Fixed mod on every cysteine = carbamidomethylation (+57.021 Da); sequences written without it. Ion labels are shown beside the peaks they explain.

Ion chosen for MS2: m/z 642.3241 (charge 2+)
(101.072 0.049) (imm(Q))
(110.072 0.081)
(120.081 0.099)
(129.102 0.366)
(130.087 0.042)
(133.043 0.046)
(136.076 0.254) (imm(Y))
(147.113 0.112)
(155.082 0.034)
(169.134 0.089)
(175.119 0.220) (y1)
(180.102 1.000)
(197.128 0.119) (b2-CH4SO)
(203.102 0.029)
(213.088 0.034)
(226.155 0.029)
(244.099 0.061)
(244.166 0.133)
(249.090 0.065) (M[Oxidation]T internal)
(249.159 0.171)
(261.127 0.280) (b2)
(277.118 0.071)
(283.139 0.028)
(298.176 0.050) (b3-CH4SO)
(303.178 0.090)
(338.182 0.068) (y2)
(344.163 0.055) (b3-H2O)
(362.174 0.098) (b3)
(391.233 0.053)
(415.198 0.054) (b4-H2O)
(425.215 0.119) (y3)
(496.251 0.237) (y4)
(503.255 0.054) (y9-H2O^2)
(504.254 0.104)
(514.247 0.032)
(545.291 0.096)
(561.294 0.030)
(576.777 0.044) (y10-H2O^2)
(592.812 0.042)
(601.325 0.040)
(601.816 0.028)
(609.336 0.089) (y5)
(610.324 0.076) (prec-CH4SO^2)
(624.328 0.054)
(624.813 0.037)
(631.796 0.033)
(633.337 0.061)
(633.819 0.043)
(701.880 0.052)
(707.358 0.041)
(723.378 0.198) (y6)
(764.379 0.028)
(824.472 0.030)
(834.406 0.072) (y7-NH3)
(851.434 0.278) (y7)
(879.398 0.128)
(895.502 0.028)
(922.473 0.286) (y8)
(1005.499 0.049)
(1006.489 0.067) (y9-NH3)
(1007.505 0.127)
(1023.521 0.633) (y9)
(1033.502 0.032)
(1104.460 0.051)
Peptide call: LM[Oxidation]TAQNLASYR
Estimated confidence: high, 99%
Modifications: oxidation on M2; Chemical formula: C54H90N16O18S; Theoretical neutral mass: 1282.6340 Da; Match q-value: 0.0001; From protein: Histone-lysine N-methyltransferase, H3 lysine-36 specific (Nsd1, O88491); Protein positions: 823-833; Protein's organism: Mus musculus; Stretches of unproven order: L1-M2

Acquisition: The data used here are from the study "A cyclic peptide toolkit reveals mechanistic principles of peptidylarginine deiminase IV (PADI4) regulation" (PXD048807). Taxonomy: Mus musculus. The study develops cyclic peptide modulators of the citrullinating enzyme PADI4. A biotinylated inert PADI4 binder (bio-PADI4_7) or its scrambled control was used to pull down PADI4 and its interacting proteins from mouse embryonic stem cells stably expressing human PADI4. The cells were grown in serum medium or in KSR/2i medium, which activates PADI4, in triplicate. The sample: strain: E14 mouse embryonic stem cells; material: cell lysate; genotype: stable expression of human PADI4; extract: cyclic peptide pull-down. The proteins had been digested by trypsin. The spectra come from Q Exactive, and fragmentation was by HCD.